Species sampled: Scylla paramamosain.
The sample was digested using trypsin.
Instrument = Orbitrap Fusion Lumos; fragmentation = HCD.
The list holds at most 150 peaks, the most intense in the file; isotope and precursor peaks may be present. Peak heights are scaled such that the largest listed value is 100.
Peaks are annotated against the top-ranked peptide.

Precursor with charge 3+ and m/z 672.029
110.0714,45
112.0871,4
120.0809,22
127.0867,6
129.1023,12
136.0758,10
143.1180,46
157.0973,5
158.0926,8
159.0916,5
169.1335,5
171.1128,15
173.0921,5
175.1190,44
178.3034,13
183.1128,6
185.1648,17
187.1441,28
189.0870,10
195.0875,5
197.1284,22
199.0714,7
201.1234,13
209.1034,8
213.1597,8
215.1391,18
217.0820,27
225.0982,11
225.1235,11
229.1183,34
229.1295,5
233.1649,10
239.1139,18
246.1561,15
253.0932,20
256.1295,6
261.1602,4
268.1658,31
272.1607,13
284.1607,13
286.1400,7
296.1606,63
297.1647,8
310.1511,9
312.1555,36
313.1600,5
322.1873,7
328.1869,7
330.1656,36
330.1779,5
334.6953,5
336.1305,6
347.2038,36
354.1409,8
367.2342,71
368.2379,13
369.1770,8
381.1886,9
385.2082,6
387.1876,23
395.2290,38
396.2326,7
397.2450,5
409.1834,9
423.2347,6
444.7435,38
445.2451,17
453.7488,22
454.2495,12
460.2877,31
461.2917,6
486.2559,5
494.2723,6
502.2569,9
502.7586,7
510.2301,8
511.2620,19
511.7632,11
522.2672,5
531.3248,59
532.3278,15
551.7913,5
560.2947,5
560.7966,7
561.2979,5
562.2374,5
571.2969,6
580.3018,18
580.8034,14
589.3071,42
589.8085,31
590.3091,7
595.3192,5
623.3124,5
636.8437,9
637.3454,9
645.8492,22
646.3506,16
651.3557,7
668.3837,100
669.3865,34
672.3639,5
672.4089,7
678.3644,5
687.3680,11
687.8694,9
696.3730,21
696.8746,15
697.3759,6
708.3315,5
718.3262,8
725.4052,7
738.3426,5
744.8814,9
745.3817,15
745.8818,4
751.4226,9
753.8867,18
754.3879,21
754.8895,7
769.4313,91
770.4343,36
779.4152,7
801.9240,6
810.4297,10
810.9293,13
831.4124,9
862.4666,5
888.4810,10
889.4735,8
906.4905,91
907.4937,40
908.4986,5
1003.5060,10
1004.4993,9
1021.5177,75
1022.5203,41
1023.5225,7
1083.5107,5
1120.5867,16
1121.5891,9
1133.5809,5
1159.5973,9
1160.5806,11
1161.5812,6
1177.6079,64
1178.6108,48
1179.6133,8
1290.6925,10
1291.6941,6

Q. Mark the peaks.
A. 175.1190 is y1+, 246.1561 is y2+, 347.2038 is y3+, 460.2877 is y4+, 531.3248 is y5+, 668.3837 is y6+, 334.6953 is y6++, 769.4313 is y7+, 906.4905 is y8+, 453.7488 is y8++, 1021.5177 is y9+, 511.2620 is y9++, 1120.5867 is y10+, 560.7966 is y10++, 1177.6079 is y11+, 589.3071 is y11++, 1290.6925 is y12+, 645.8492 is y12++, 696.3730 is y13++, 753.8867 is y14++, 810.4297 is y15++, 225.1235 is b2+, 296.1606 is b3+, 395.2290 is b4+, 158.0926 is y1-NH3+, 229.1295 is y2-NH3+, 330.1779 is y3-NH3+, 651.3557 is y6-NH3+, 751.4226 is y7-H2O+, 888.4810 is y8-H2O+, 444.7435 is y8-H2O++, 1003.5060 is y9-H2O+, 502.2569 is y9-H2O++, 551.7913 is y10-H2O++, 1159.5973 is y11-H2O+, 1160.5806 is y11-NH3+, 580.3018 is y11-H2O++, 636.8437 is y12-H2O++, 687.3680 is y13-H2O++, 744.8814 is y14-H2O++, 197.1284 is a2+, 268.1658 is a3+, 367.2342 is a4+, 129.1023 is int. GV-CO, 143.1180 is int. AV-CO, 157.0973 is int. GV, 171.1128 is int. AV, 173.0921 is int. TA, 185.1648 is int. VL-CO, 187.1441 is int. TL-CO, 189.0870 is int. DT-CO, 199.0714 is int. DT-H2O, 201.1234 is int. LD-CO, 209.1034 is int. HA, 213.1597 is int. VL, 215.1391 is int. TL, 217.0820 is int. DT, 225.0982 is int. DH-CO, 229.1183 is int. LD, 239.1139 is int. HT, 253.0932 is int. DH, 272.1607 is int. TLG, 310.1511 is int. THA, 312.1555 is int. LDT-H2O, 322.1873 is int. HAI, 328.1869 is int. VLD, 330.1656 is int. LDT, 336.1305 is int. DHT-H2O, 354.1409 is int. DHT, 385.2082 is int. LGVD, 387.1876 is int. DTLG, 409.1834 is int. GVDH, 423.2347 is int. THAI, 110.0714 is imm H, 112.0871 is imm R-NH3, 297.1647 is b3+ M+1, 313.1600 is int. LDT-H2O M+1, 368.2379 is a4+ M+1, 396.2326 is b4+ M+1, 445.2451 is y8-H2O++ M+1, 454.2495 is y8++ M+1, 461.2917 is y4+ M+1, 502.7586 is y9-H2O++ M+1, 511.7632 is y9++ M+1, 532.3278 is y5+ M+1, 561.2979 is y10++ M+1, 580.8034 is y11-H2O++ M+1, 589.8085 is y11++ M+1, 590.3091 is y11++ M+2, 637.3454 is y12-H2O++ M+1, 646.3506 is y12++ M+1, 669.3865 is y6+ M+1, 687.8694 is y13-H2O++ M+1, 696.8746 is y13++ M+1, 697.3759 is y13++ M+2, 745.3817 is y14-H2O++ M+1, 745.8818 is y14-H2O++ M+2, 754.3879 is y14++ M+1, 754.8895 is y14++ M+2, 770.4343 is y7+ M+1, 810.9293 is y15++ M+1, 907.4937 is y8+ M+1, 908.4986 is y8+ M+2, 1022.5203 is y9+ M+1, 1023.5225 is y9+ M+2, 1121.5891 is y10+ M+1, 1161.5812 is y11-NH3+ M+1, 1178.6108 is y11+ M+1, 1179.6133 is y11+ M+2, 1291.6941 is y12+ M+1

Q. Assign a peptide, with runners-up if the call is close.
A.
#1 [-17.0265]-QLAVLDTLGVDHTHAITAR (secure)